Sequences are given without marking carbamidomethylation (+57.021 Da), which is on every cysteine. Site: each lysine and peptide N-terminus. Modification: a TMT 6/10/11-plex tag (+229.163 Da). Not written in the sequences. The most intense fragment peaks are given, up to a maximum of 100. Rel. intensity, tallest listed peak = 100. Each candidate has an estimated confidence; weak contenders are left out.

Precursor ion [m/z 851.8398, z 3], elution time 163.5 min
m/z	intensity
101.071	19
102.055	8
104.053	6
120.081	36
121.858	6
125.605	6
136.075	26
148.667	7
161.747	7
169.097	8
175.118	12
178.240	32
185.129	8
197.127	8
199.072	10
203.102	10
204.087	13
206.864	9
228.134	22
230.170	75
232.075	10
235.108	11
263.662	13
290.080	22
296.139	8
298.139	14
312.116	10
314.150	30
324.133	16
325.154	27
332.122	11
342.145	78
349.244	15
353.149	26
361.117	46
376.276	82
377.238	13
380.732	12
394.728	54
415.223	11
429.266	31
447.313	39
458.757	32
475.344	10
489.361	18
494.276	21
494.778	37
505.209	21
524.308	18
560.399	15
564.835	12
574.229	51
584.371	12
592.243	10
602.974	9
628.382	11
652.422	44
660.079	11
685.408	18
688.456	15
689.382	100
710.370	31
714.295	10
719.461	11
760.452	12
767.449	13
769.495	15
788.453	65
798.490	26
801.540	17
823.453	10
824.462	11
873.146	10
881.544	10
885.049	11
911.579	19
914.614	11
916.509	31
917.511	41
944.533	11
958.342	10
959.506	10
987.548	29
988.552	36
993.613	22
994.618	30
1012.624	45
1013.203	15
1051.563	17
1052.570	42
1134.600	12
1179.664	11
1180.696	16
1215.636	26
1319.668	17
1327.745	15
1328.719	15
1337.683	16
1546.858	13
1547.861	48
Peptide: AVLDGLLTPAECGLLLQLAK
Match probability: 99%
Modifications: only the fixed ones | Calculated mass: 2552.5017 Da | Precursor error: -1.6 ppm | Backbone bonds with an ion: 11 of 19 | Protein: procollagen-proline 3-dioxygenase (P3H3, A0ABI7XMS3) | Organism: Felis catus | Observed mass: 2552.498 Da | Order not shown by the fragments: A1-D4, P9-L14
Assigned peaks: 376.276: y(1), 447.313: y(2), 560.399: y(3), 688.456: y(4), 801.540: y(5), 914.614: y(6), 628.382: b(4), 685.408: b(5), 798.490: b(6), 911.579: b(7), 1012.624: b(8), 994.618: b(8)-H2O, 101.071: imm(Q), 102.055: imm(E), 230.170: cleaved tag

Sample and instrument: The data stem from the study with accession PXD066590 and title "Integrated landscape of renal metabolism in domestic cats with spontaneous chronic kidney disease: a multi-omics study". Sample origin: Felis catus. Proteins were subjected to digestion with trypsin. Instrument | Orbitrap Fusion Lumos.